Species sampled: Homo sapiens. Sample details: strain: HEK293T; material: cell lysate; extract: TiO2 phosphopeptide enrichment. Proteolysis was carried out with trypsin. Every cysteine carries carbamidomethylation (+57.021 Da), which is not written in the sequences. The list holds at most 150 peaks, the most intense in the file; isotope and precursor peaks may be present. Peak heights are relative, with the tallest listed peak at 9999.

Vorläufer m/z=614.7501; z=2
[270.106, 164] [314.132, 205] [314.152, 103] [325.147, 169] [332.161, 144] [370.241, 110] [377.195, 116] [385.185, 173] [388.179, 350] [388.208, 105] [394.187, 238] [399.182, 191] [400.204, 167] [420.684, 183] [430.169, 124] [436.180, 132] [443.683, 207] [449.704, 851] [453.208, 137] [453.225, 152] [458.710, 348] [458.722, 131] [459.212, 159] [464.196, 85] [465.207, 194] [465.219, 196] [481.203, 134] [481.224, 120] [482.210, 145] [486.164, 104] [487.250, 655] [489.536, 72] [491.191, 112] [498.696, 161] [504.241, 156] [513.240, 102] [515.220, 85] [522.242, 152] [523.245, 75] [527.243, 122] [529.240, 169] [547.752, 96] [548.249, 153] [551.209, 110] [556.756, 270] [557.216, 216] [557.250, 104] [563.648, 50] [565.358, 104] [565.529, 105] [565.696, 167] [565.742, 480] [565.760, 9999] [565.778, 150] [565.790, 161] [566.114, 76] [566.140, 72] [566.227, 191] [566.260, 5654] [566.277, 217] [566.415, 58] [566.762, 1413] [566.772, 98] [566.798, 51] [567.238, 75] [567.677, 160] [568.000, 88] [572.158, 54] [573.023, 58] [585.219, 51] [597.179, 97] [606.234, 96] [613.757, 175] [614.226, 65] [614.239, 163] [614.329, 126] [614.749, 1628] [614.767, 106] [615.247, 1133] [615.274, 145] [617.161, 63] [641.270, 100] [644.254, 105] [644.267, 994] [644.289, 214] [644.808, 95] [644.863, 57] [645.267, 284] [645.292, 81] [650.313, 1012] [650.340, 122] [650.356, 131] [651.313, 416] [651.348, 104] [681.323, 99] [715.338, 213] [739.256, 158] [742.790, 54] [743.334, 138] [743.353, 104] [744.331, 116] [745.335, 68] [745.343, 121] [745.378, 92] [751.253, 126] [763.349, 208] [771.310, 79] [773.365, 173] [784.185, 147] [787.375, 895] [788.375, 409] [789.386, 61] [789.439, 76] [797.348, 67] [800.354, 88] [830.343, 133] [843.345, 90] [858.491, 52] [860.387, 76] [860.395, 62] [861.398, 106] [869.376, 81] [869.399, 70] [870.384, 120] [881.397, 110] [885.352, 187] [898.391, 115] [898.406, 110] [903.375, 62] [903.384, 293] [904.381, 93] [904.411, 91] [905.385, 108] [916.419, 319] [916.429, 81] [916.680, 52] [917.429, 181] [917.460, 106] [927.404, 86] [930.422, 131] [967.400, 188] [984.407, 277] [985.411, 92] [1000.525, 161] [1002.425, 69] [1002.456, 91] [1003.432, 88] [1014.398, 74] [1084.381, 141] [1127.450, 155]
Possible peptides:
1. DVEHYVGS[+79.9663]DK (confidence 99%)
Cleavages seen: 6 of 9
Protein: Histone lysine demethylase PHF8 (PHF8, Q9UPP1)
Position in protein: 182-191
Taxon: Homo sapiens
Measured neutral mass: 1227.486 Da
Annotated peaks:
- precursor-98^2+, 565.760
- precursor^2+, 614.749
- precursor^2+ iso1, 615.247
- y6-98, 650.313
- b5, 644.267
- y7-98, 787.375
- y5-98, 487.250
- y6-98 iso1, 651.313
- y7-98 iso1, 788.375
- y4-98, 388.179
- y8-98^2+, 458.710
- y8-98, 916.419
- b9-98, 984.407
- y7-98^2+, 394.187
- a6, 715.338
- y7, 885.352
- y8-98 iso1, 917.429
- int. VEHY, 529.240
- y8-18^2+, 498.696
- y8-98^2+ iso1, 459.212
- b6, 743.334
- a4, 453.208
- b4, 481.203
- int. EHY, 430.169
- b6 iso1, 744.331
- y4, 486.164
- precursor-17^2+, 606.234
- b9-98 iso1, 985.411
- b7, 800.354
- b8-98, 869.376
- y8, 1014.398
- b6 iso2, 745.335
- y5, 585.219